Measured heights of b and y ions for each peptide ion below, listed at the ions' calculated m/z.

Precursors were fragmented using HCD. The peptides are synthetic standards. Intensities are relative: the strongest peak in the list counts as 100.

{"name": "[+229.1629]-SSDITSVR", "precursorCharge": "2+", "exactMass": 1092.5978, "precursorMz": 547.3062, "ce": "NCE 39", "m_z": [175.119, 274.187, 317.202, 361.219, 404.234, 462.267, 519.261, 575.351, 632.345, 690.378, 733.393, 777.410, 820.425], "height": [89, 6, 9, 6, 4, 6, 100, 72, 25, 5, 25, 11, 30], "label": ["y1", "y2", "b1", "y3", "b2", "y4", "b3", "y5", "b4", "y6", "b5", "y7", "b6"]}

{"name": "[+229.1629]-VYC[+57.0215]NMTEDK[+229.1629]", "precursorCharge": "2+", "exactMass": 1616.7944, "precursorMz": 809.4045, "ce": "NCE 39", "m_z": [329.239, 376.276, 491.303, 492.302, 620.345, 652.333, 721.393, 766.376, 852.433, 897.416, 966.476, 998.464, 1126.507, 1127.506, 1242.533, 1289.570], "height": [74, 100, 26, 34, 16, 16, 20, 24, 12, 15, 11, 9, 12, 8, 20, 21], "label": ["b1", "y1", "y2", "b2", "y3", "b3", "y4", "b4", "y5", "b5", "y6", "b6", "y7", "b7", "b8", "y8"]}

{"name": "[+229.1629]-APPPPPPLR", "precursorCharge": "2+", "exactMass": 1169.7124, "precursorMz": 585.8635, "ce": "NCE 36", "m_z": [175.119, 290.184, 301.207, 338.711, 387.237, 398.260, 435.763, 482.309, 495.313, 579.361, 676.414, 773.467, 870.520], "height": [10, 7, 50, 14, 17, 12, 17, 5, 2, 15, 36, 28, 100], "label": ["y1", "y5(2+)", "b1", "y6(2+)", "y7(2+)", "b2", "y8(2+)", "y4", "b3", "y5", "y6", "y7", "y8"]}

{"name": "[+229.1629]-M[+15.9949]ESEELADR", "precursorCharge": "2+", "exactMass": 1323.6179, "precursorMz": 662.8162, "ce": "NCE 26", "m_z": [175.119, 290.146, 361.183, 377.206, 474.267, 506.248, 593.280, 603.310, 722.323, 732.352, 819.384, 851.365, 948.427, 964.449, 1035.487, 1150.514], "height": [100, 3, 3, 6, 28, 11, 3, 17, 12, 4, 17, 24, 11, 10, 9, 49], "label": ["y1", "y2", "y3", "b1", "y4", "b2", "b3", "y5", "b4", "y6", "y7", "b5", "y8", "b6", "b7", "b8"]}

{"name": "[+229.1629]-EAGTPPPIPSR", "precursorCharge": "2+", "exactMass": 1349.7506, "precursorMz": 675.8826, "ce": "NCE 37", "m_z": [175.119, 262.151, 333.700, 359.213, 382.227, 430.250, 472.288, 487.271, 569.341, 588.319, 666.393, 685.372, 763.446, 782.425, 864.494, 879.477, 921.515, 992.561], "height": [27, 1, 3, 67, 3, 19, 2, 27, 9, 100, 18, 5, 90, 4, 8, 2, 23, 66], "label": ["y1", "y2", "y6(2+)", "b1", "y7(2+)", "b2", "y4", "b3", "y5", "b4", "y6", "b5", "y7", "b6", "y8", "b7", "y9", "b8"]}

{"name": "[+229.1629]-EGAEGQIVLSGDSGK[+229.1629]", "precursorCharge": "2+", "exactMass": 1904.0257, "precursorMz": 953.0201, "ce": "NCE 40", "m_z": [359.213, 376.276, 416.234, 433.297, 487.271, 520.329, 616.314, 635.356, 673.335, 692.378, 779.410, 801.394, 892.494, 914.478, 991.562, 1013.547, 1104.646, 1126.631, 1213.663, 1289.726, 1385.711], "height": [52, 25, 40, 25, 43, 81, 46, 9, 33, 19, 30, 100, 22, 40, 13, 21, 5, 6, 2, 3, 3], "label": ["b1", "y1", "b2", "y2", "b3", "y3", "b4", "y4", "b5", "y5", "y6", "b6", "y7", "b7", "y8", "b8", "y9", "b9", "b10", "y11", "b12"]}

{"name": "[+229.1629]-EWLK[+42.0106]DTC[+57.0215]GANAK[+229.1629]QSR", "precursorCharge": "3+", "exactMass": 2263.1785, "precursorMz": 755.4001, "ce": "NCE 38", "m_z": [175.119, 262.151, 359.213, 374.237, 390.210, 409.756, 414.744, 466.777, 472.258, 502.296, 522.782, 530.807, 545.292, 610.822, 658.376, 661.346, 718.859, 747.467, 803.912, 818.505, 828.482, 860.454, 932.547, 937.995, 943.509, 953.494, 1003.585, 1044.556, 1045.541, 1060.606, 1204.587, 1220.637, 1261.608, 1321.684, 1436.711, 1606.817], "height": [28, 13, 100, 4, 13, 10, 9, 7, 3, 4, 10, 8, 69, 10, 56, 89, 11, 6, 15, 8, 29, 9, 8, 3, 52, 14, 6, 12, 20, 11, 5, 8, 4, 7, 7, 2], "label": ["y1", "y2", "b1", "y4(2+)", "y3", "y5(2+)", "b4(2+)", "y6(2+)", "b5(2+)", "y7(2+)", "b6(2+)", "y8(2+)", "b2", "y9(2+)", "b3", "y10(2+)", "y11(2+)", "y4", "y12(2+)", "y5", "b4", "y13(2+)", "y6", "b12(2+)", "b5", "y14(2+)", "y7", "b6", "b14(2+)", "y8", "b7", "y9", "b8", "y10", "y11", "y12"]}

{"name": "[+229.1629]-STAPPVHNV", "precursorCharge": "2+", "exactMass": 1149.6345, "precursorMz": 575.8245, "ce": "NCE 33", "m_z": [232.129, 317.202, 369.188, 418.250, 460.264, 468.257, 489.287, 517.285, 565.309, 586.340, 662.362, 683.393, 782.461, 919.520], "height": [17, 4, 78, 10, 97, 2, 98, 62, 3, 15, 11, 3, 100, 4], "label": ["y2", "b1", "y3", "b2", "b7(2+)", "y4", "b3", "b8(2+)", "y5", "b4", "y6", "b5", "b6", "b7"]}

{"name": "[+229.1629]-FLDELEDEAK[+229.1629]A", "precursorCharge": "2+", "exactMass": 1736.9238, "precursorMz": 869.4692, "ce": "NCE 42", "m_z": [377.239, 447.313, 490.323, 518.350, 605.350, 647.393, 734.392, 762.419, 847.476, 891.462, 976.519, 1091.546, 1133.589, 1220.588, 1248.616], "height": [64, 35, 28, 30, 100, 28, 64, 9, 20, 15, 23, 51, 10, 19, 10], "label": ["b1", "y2", "b2", "y3", "b3", "y4", "b4", "y5", "b5", "y6", "b6", "b7", "y8", "b8", "y9"]}

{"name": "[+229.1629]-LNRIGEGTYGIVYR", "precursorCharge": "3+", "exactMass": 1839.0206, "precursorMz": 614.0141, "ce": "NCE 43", "m_z": [175.119, 307.203, 338.182, 343.254, 363.745, 392.256, 437.251, 456.777, 457.297, 485.288, 535.811, 550.335, 607.356, 617.343, 645.854, 702.396, 749.394, 751.930, 770.420, 833.462, 871.467, 912.546, 928.489, 969.568, 1057.531, 1114.553, 1227.637, 1290.700], "height": [100, 16, 18, 27, 1, 2, 18, 13, 22, 5, 21, 8, 37, 17, 83, 12, 3, 1, 17, 5, 7, 2, 16, 1, 5, 18, 7, 8], "label": ["y1", "b3(2+)", "y2", "b1", "b4(2+)", "b5(2+)", "y3", "b6(2+)", "b2", "b7(2+)", "b8(2+)", "y4", "y5", "b9(2+)", "b10(2+)", "b11(2+)", "y13(2+)", "b12(2+)", "y6", "b13(2+)", "y7", "b6", "y8", "b7", "y9", "y10", "y11", "b10"]}

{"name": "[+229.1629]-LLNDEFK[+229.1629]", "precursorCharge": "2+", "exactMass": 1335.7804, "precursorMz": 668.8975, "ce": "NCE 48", "m_z": [343.254, 376.276, 456.338, 523.344, 570.381, 652.387, 685.408, 767.414, 814.451, 881.457, 994.541], "height": [100, 33, 24, 18, 14, 10, 39, 3, 6, 3, 1], "label": ["b1", "y1", "b2", "y2", "b3", "y3", "b4", "y4", "b5", "y5", "y6"]}